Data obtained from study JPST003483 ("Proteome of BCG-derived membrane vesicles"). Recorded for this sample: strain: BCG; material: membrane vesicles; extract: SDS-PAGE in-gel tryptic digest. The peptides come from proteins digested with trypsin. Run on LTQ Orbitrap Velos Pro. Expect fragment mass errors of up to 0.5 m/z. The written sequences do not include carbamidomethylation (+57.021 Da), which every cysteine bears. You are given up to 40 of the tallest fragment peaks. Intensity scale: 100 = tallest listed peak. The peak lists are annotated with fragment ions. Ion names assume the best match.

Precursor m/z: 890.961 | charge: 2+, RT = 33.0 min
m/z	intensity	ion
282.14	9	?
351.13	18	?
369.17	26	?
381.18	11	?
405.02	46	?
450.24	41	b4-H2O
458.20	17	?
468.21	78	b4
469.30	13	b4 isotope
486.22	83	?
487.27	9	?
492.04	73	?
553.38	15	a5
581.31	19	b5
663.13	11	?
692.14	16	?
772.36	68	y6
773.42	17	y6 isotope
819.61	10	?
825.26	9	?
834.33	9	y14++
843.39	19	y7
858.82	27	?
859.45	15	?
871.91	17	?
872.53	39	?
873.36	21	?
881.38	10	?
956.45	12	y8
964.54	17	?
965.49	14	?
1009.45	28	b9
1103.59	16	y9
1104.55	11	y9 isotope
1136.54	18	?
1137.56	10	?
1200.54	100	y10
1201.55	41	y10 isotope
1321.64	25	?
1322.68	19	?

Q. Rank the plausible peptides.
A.
  LPQELPM[Oxidation]LAPGQEWR: confident

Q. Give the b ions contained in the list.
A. b4, b5 and b9.

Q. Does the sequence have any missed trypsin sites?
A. Missed sites: 0.